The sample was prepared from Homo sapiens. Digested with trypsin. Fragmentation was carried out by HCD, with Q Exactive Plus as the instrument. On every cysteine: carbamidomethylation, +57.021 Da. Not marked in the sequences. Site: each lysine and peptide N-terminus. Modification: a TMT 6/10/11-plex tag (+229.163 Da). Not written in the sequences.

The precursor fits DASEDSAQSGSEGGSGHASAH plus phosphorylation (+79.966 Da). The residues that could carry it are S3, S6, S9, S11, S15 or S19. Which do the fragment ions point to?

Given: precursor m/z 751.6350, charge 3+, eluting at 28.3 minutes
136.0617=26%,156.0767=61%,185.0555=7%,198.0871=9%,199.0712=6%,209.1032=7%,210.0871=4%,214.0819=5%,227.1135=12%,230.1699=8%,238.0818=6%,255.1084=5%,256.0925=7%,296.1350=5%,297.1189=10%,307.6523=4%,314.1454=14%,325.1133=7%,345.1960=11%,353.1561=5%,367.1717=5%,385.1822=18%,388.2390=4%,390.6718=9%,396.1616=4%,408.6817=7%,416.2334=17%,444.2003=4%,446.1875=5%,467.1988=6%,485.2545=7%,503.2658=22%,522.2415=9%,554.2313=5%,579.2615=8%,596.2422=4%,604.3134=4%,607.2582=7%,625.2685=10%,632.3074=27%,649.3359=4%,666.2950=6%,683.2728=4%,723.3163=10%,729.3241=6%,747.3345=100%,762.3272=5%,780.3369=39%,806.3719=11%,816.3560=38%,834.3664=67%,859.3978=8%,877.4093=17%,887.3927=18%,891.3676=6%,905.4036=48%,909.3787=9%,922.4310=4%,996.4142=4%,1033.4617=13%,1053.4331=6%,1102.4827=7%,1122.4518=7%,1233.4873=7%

The evidence from y(11) at 996.4142 and y(12) at 1053.4331 fits S9 and not S11. The site that agrees with b(6) at 834.3664, b(7) at 905.4036 and b(8) at 1033.4617 is S9 and not S6. When tested against b(5) at 747.3345, b(6) at 834.3664 and b(7) at 905.4036, the placement at S9 holds and the placement at S3 does not. The modified site is S9, giving DASEDSAQS(+79.97)GSEGGSGHASAH.

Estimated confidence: fairly confident, 95%
Fragment assignments: 156.0767 = y(1); 209.1032 = y(2)-18; 227.1135 = y(2); 230.1699 = whole tag; 296.1350 = y(3)-18; 314.1454 = y(3); 345.1960 = b(1); 353.1561 = y(8)-18^2+; 367.1717 = y(4)-18; 385.1822 = y(4); 388.2390 = a(2); 390.6718 = y(9)^2+; 416.2334 = b(2); 446.1875 = y(10)-18^2+; 485.2545 = b(3)-18; 503.2658 = b(3); 522.2415 = y(5); 579.2615 = y(6); 604.3134 = a(4); 632.3074 = b(4); 666.2950 = y(7); 723.3163 = y(8); 729.3241 = b(5)-18; 747.3345 = b(5); 762.3272 = y(9)-18; 780.3369 = y(9); 806.3719 = a(6); 816.3560 = b(6)-18; 834.3664 = b(6); 877.4093 = a(7); 887.3927 = b(7)-18; 891.3676 = y(10)-18; 905.4036 = b(7); 909.3787 = y(10); 996.4142 = y(11); 1033.4617 = b(8); 1053.4331 = y(12); 1102.4827 = b(9)-98; 1122.4518 = y(13)-98